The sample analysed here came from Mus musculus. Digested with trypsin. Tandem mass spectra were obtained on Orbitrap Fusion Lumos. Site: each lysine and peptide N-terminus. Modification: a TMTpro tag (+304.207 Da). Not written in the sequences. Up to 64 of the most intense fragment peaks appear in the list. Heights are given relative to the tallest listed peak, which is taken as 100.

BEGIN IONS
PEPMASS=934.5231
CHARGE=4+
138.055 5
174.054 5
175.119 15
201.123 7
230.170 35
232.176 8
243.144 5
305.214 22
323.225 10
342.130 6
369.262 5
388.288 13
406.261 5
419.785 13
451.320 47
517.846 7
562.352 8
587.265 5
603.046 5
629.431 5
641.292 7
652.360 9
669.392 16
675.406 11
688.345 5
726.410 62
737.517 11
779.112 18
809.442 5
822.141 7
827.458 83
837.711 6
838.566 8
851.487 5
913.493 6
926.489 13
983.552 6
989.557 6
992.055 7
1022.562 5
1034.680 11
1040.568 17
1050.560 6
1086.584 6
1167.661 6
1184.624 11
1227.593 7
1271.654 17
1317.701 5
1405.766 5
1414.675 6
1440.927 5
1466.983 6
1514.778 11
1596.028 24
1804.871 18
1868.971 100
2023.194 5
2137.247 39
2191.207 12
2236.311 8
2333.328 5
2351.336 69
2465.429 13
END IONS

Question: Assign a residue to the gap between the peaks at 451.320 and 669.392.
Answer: The spacing comes out at 218.072. That corresponds to tryptophan (W) with dioxidation, residue mass 218.069.

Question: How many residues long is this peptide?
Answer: The peptide has 24 residues.

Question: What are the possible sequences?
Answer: KTPVKEPNSENVDISSGGGVTGW[Dioxidation]K [high]

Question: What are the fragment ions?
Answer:
int. IS: 201.123
whole tag: 305.214
b1^2: 369.262
b2^2: 419.785
y1: 451.320
b4^2: 517.846
int. KE: 562.352
b8^3: 603.046
int. PVK: 629.431
int. PNSENV: 641.292
y2-NH3: 652.360
y2: 669.392
y3: 726.410
b1: 737.517
y4-H2O: 809.442
b14^3: 822.141
y4: 827.458
b2: 838.566
y6: 983.552
y7-H2O: 1022.562
b4: 1034.680
y7: 1040.568
b13-NH3^2: 1167.661
y9: 1184.624
y10: 1271.654
b5: 1466.983
b6: 1596.028
b10: 2023.194
b11: 2137.247
b12: 2236.311
b13-H2O: 2333.328
b13: 2351.336

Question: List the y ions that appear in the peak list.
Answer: y1, y2, y3, y4, y6, y7, y9 and y10.

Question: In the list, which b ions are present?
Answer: b1, b2, b4, b5, b6, b8, b10, b11, b12, b13 and b14.

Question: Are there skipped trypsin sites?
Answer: Cleavage did not occur after K1 and K5; the total is 2.